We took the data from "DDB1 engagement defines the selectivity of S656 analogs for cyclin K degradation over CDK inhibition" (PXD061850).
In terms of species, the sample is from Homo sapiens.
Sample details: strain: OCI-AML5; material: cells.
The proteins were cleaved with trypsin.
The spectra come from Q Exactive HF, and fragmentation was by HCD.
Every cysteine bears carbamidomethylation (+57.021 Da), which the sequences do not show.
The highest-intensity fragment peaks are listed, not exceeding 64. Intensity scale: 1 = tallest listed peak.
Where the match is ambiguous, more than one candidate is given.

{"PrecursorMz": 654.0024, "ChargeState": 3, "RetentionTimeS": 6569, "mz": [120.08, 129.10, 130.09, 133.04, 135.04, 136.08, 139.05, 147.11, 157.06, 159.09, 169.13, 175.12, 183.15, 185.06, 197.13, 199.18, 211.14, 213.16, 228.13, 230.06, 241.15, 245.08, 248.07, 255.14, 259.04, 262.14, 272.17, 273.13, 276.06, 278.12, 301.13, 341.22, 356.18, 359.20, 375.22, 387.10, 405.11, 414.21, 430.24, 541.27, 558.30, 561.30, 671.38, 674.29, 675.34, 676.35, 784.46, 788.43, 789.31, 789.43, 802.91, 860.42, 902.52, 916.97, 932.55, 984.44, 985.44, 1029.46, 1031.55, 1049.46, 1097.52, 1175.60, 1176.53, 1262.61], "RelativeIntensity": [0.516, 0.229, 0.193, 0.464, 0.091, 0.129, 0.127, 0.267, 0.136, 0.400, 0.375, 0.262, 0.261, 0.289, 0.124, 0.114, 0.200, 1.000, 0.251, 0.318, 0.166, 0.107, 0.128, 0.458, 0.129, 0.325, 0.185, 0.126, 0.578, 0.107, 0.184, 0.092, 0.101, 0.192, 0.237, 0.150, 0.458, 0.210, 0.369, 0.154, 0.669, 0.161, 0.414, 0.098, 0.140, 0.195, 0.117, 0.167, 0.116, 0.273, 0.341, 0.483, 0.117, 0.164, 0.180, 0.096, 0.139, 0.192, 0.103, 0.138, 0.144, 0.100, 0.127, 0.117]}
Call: [+26.0157]-TLDSWRDEFLIQASPR
Estimated confidence: likely
Measured neutral mass: 1958.985 Da
Fragment assignments:
ion	m/z
immonium F	120.08
immonium W	159.09
y1	175.12
a2	213.16
b2	241.15
internal DE	245.08
y2-NH3	255.14
y2	272.17
b3	356.18
y3	359.20
y4	430.24
y5-NH3	541.27
y5	558.30
y6	671.38
y7	784.46
y13^2	802.91
y14^2	860.42
y15^2	916.97
b8	1029.46
y10	1175.60
b9	1176.53